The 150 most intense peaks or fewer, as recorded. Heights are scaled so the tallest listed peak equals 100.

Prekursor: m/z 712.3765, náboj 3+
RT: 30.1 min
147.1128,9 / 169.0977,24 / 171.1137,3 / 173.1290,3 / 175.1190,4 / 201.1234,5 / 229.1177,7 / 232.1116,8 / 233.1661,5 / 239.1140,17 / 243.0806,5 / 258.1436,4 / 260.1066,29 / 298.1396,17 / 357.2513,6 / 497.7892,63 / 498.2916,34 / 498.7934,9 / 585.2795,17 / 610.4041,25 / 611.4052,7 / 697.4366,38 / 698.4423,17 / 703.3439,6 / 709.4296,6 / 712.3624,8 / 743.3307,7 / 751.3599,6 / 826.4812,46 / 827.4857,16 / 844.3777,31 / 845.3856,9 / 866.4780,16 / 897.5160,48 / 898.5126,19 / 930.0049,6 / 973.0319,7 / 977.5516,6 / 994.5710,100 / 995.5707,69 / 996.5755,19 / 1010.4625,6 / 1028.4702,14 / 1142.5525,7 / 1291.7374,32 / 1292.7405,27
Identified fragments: 147.1128 is y1 | 169.0977 is PA internal | 173.1290 is SL-CO internal | 201.1234 is SL internal | 232.1116 is a2 | 239.1140 is HT internal | 260.1066 is b2 | 298.1396 is PAE internal | 357.2513 is y3 | 497.7892 is y9++ | 498.2916 is y9++ iso1 | 498.7934 is y9++ iso2 | 610.4041 is y5 | 611.4052 is y5 iso1 | 697.4366 is y6 | 698.4423 is y6 iso1 | 743.3307 is b6 | 826.4812 is y7 | 827.4857 is y7 iso1 | 844.3777 is b7 | 845.3856 is b7 iso1 | 897.5160 is y8 | 898.5126 is y8 iso1 | 977.5516 is y9-NH3 | 994.5710 is y9 | 995.5707 is y9 iso1 | 996.5755 is y9 iso2 | 1028.4702 is b9 | 1291.7374 is y12 | 1292.7405 is y12 iso1
Matches:
1. VC(+57.02)FAQHTPSLPAESPRPLK (prob. 99%)
PTMs: carbamidomethylation on C2
Formula: C95H151N27O27S
Theoretical neutral mass: 2134.0993 Da
Intensity explained: 87%
Backbone bonds with an ion: 11 of 18
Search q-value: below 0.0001
Source protein: H(+)/Cl(-) exchange transporter 3 (Clcn3, P51791)
Organism: Mus musculus

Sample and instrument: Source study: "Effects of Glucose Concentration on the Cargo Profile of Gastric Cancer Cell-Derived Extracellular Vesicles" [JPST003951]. Species: Mus musculus. The sample: strain: GAN-KP gastric cancer cells; material: extracellular vesicles from conditioned medium. Protease: trypsin. Instrument: Q Exactive.